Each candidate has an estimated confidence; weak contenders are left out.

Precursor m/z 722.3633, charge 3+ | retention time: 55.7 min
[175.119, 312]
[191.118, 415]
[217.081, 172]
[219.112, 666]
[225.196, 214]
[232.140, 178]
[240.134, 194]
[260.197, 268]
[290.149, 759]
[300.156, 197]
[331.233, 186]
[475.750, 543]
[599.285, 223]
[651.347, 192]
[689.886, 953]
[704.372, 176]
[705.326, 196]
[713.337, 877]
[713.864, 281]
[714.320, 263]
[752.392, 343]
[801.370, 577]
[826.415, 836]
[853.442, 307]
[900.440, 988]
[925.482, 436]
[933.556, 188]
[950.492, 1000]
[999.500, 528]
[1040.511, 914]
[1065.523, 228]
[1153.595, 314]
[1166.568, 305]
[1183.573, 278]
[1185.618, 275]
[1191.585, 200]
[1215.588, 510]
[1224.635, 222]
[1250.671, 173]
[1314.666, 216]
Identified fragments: 950.492: y9; 900.440: b8; 801.370: b7; 475.750: y9 2+; 999.500: b9; 1215.588: b11; 752.392: y7; 853.442: y8; 1166.568: y11; 1065.523: y10; 599.285: b11-H2O 2+; 300.156: int(PTT); 651.347: y6; 217.081: b2
Interpretation: DTEGRLEVVTDPTTNAGYVK, probability 90%
Theoretical neutral mass: 2164.0648 Da; Error: +1.5 ppm; Explained intensity: 38%; Backbone bonds with an ion: 9 of 19; Species: Mus musculus; Precursor neutral mass: 2164.068 Da

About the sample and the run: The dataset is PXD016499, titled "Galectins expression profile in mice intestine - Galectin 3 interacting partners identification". The origin of the sample is Mus musculus. Conditions of this sample: strain: C57BL/6; material: jejunum enterocytes. Proteins were digested with trypsin. Fragmentation = HCD.